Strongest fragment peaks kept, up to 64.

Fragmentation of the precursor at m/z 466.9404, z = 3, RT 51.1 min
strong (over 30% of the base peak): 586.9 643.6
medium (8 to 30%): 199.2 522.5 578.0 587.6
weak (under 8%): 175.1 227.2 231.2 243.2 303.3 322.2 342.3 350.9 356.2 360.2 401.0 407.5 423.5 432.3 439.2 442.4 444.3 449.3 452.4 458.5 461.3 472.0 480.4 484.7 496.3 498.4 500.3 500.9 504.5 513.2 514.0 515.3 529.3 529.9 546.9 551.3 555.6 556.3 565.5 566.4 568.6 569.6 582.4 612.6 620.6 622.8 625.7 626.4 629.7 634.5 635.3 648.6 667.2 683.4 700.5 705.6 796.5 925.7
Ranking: {"LLETELGALRQR": "99%"}
PTMs: none
Formula: C60H107N19O19
Calculated monoisotopic mass: 1397.7991 Da
Cleavages seen: 5 of 11
Organism: Pogona vitticeps
Annotation: 586.9 (y10++), 643.6 (y11++ or y5), 522.5 (y9++), 578.0 (y10-H2O++), 199.2 (a2), 407.5 (y7++), 472.0 (y8++), 227.2 (b2), 683.4 (y6-NH3), 626.4 (y5-NH3), 634.5 (y11-H2O++), 350.9 (y6++), 513.2 (y9-H2O++), 796.5 (y7-NH3)

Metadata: Organism of origin: Pogona vitticeps. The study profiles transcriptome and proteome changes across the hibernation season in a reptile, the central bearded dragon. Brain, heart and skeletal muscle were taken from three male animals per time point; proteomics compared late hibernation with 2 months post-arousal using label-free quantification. The proteins were cleaved with trypsin. The instrument in this experiment was Orbitrap Fusion Lumos. Fragment m/z values are accurate only to about 0.5.